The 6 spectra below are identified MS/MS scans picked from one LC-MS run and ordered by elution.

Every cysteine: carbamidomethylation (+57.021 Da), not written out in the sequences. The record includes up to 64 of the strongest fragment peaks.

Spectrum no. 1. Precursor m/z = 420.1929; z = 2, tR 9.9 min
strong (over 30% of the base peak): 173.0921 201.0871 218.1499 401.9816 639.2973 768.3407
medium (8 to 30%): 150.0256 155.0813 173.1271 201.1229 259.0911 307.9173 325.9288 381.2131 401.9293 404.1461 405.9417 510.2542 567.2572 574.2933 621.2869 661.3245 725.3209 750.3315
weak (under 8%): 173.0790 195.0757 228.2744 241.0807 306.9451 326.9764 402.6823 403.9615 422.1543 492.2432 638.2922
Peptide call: AEEEYAK
Estimated confidence: secure
Chemical formula: C36H54N8O15
Monoisotopic mass: 838.3709 Da
Matched intensity: 61%
Bond coverage: 5 of 6
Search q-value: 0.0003
Stretches of unproven order: A6-K7
Ions assigned:
- a2, 173.0921
- y5, 639.2973
- y2, 218.1499
- b2, 201.0871
- y6, 768.3407
- y5-18, 621.2869
- y3, 381.2131
- y6-18, 750.3315
- internal-EE, 259.0911
- y4, 510.2542
- internal-EEY-18, 404.1461
- y2-17, 201.1229
- y4-18, 492.2432
- internal-EE-18, 241.0807
- internal-EEY, 422.1543

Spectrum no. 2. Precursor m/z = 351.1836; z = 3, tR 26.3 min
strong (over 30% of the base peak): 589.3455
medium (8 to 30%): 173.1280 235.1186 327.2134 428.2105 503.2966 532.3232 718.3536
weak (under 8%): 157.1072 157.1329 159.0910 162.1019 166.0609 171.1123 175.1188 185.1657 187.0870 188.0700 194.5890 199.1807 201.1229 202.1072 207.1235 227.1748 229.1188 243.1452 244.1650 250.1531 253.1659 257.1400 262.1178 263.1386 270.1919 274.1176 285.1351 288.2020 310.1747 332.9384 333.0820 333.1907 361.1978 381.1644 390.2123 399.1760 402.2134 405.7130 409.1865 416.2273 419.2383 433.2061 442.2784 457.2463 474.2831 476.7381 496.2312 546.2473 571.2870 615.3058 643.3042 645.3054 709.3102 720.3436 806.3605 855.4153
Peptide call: VPHFNFYK
Estimated confidence: probable
Chemical formula: C53H70N12O11
Monoisotopic mass: 1050.5287 Da
Matched intensity: 13%
Bond coverage: 6 of 7
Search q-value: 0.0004
Stretches of unproven order: Y7-K8
Ions assigned:
- y6(2+), 428.2105
- y5, 718.3536
- y7(2+), 476.7381
- y2, 310.1747
- y6, 855.4153
- y3, 457.2463
- y4, 571.2870

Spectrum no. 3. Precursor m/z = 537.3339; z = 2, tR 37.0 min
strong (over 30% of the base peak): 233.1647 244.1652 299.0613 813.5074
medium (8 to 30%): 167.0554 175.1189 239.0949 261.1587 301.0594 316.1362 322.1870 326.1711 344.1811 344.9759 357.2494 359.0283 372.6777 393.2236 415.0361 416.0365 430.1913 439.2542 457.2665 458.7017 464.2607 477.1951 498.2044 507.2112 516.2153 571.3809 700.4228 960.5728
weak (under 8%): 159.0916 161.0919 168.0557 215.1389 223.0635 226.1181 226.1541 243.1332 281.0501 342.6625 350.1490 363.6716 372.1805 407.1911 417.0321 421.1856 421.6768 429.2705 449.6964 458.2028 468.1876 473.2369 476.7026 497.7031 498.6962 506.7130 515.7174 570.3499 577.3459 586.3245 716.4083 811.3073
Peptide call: IFIETILPK
Estimated confidence: secure
Chemical formula: C53H88N10O13
Monoisotopic mass: 1072.6532 Da
Matched intensity: 32%
Bond coverage: 6 of 8
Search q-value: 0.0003
Stretches of unproven order: T5-I6, P8-K9
Ions assigned:
- a2, 233.1647
- y7, 813.5074
- y2, 244.1652
- b2, 261.1587
- y6, 700.4228
- y8, 960.5728
- internal-IET, 344.1811
- internal-IETI, 457.2665
- y5, 571.3809
- y3, 357.2494
- internal-IET-18, 326.1711
- b5-18, 586.3245
- y2-18, 226.1541

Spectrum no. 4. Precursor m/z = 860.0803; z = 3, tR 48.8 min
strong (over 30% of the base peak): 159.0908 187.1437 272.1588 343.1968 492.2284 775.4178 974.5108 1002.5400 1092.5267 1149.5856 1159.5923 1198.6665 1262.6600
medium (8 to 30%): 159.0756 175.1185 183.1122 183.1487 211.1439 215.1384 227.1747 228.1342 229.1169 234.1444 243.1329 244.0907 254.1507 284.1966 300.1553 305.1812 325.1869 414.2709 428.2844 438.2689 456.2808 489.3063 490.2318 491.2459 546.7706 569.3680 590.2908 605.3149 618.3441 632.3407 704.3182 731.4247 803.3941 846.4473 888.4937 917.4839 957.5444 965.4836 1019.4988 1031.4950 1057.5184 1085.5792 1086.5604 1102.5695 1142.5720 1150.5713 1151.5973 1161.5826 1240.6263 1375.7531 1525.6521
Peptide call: LNFDVDVVESDWGQGADLEALASK
Estimated confidence: secure
Chemical formula: C113H172N28O41
Monoisotopic mass: 2577.2235 Da
Matched intensity: 27%
Bond coverage: 15 of 23
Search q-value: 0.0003
Stretches of unproven order: L1-N2, F3-D4, V5-D6, V8-E9, S10-W12, A20-L21, S23-K24
Ions assigned:
- y10, 974.5108
- immonium W, 159.0908
- y12, 1159.5923
- y2, 234.1444
- b2, 228.1342
- y3, 305.1812
- y8, 846.4473
- b7, 803.3941
- y9, 917.4839
- y6, 618.3441
- y7, 731.4247
- internal-ADL, 300.1553
- y11, 1102.5695
- b4, 490.2318
- y12-17, 1142.5720
- b9, 1031.4950
- b6, 704.3182
- y5, 489.3063
- internal-GAD, 244.0907
Another precursor seems to contribute: SALAILM(+15.99)NLGLIEESK, charge 2, m/z 859.47; its peaks: b2 159.0756, b3 272.1588, b4 343.1968, b5 456.2808, y4 492.2284, b6 569.3680, y5 605.3149, y7 775.4178, y9 1002.5400, y10 1149.5856, y11 1262.6600, y12 1375.7531

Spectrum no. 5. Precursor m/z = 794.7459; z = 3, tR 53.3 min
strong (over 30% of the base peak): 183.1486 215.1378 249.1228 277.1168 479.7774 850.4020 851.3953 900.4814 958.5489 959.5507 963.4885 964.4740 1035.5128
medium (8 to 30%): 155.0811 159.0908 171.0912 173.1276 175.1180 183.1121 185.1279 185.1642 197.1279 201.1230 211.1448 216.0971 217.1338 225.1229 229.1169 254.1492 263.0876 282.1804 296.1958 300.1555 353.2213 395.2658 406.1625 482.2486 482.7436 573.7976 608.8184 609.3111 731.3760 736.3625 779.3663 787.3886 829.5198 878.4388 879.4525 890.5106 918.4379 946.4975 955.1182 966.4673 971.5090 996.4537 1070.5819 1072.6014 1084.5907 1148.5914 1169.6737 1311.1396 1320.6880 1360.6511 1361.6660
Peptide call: FEEYPLALVTALALDNM(+15.99)QSIK
Estimated confidence: secure
Chemical formula: C108H172N24O34S
Monoisotopic mass: 2381.2189 Da
Matched intensity: 38%
Bond coverage: 11 of 20
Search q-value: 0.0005
Stretches of unproven order: F1-E2, Y4-L6, T10-A11, N16-K21
Ions assigned:
- y8, 964.4740
- a2, 249.1228
- b2, 277.1168
- y7, 851.3953
- y9, 1035.5128
- b8, 963.4885
- b7, 850.4020
- y8-64, 900.4814
- b6, 779.3663
- b3, 406.1625
- y6, 736.3625
- internal-PLA, 282.1804
- y8(2+), 482.7436
- y12, 1320.6880
- y10, 1148.5914
- internal-PLAL, 395.2658
- internal-ALD, 300.1555

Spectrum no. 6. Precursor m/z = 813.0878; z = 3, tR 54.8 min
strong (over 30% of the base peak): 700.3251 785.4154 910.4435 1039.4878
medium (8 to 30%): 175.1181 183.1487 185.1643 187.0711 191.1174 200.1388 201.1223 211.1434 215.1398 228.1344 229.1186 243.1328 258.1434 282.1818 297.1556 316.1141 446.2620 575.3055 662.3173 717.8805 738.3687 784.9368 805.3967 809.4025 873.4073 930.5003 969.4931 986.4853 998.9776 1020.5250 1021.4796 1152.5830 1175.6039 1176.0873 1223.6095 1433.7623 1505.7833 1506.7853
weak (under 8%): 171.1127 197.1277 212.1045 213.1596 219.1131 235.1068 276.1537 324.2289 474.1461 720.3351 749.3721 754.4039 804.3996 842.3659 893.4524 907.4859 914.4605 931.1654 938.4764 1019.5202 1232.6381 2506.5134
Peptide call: NLSFAEAASLPLAIETAYEGLEK
Estimated confidence: secure
Chemical formula: C110H173N25O37
Monoisotopic mass: 2436.2424 Da
Matched intensity: 38%
Bond coverage: 13 of 22
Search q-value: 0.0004
Stretches of unproven order: N1-L2, S3-E6, S9-L10, P11-L12, G20-L21, E22-K23
Ions assigned:
- y8, 910.4435
- y9, 1039.4878
- a2, 200.1388
- b2, 228.1344
- y10, 1152.5830
- y7, 809.4025
- y6, 738.3687
- y13, 1433.7623
- y4, 446.2620
- y11, 1223.6095
- b9-18, 873.4073
- internal-PLA, 282.1818
- b10-18, 986.4853
- y2-18, 258.1434
- y5, 575.3055
- b3-18, 297.1556
- b6, 662.3173
- y9-18, 1021.4796
- b8, 804.3996
- internal-LPL, 324.2289
- y2, 276.1537

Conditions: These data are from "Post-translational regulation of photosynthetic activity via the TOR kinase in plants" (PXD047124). Biological source: Nicotiana benthamiana. Sample conditions: material: leaf; treatment: biotin labelling; time: 2 h; extract: streptavidin enrichment of biotinylated proteins. Enzyme used for proteolysis: trypsin. Fragmentation: HCD; instrument: Q Exactive.